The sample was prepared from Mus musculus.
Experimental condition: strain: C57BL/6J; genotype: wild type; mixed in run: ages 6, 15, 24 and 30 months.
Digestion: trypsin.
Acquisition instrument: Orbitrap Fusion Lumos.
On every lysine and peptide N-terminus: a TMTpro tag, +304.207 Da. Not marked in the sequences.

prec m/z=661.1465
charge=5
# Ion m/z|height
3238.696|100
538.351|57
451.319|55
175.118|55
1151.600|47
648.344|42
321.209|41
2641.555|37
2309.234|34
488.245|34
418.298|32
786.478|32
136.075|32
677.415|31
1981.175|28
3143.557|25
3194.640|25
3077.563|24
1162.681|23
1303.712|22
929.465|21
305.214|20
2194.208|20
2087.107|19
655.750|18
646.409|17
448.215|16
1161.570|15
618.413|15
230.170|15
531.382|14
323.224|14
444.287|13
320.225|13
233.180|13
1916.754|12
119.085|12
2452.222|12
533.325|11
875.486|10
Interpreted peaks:
* 175.118 = y1
* 1151.600 = b7
* 648.344 = precursor-CH4SO^5
* 2309.234 = b14
* 488.245 = y4
* 786.478 = b4
* 136.075 = Imm-Y
* 929.465 = y9-CH4SO
* 305.214 = tag ion
* 2194.208 = b13
* 2087.107 = y16-CH4SO
* 2452.222 = y19-CH4SO
Peptide candidates:
1. RPIDSYDLPKREDDTSGM[+15.9949]LPTDR [90%]
Modified residues: oxidation on M18; Formula: C128[13C]14H231N35[15N]4O48S; Monoisotopic mass: 3300.6906 Da; Precursor mass error: +1.7 ppm; Explained intensity: 34%; Bonds covered: 6 of 22; Order not fixed by the main ion series: R1-D4, S5-D7, L8-D13, T15-L19, P20-D22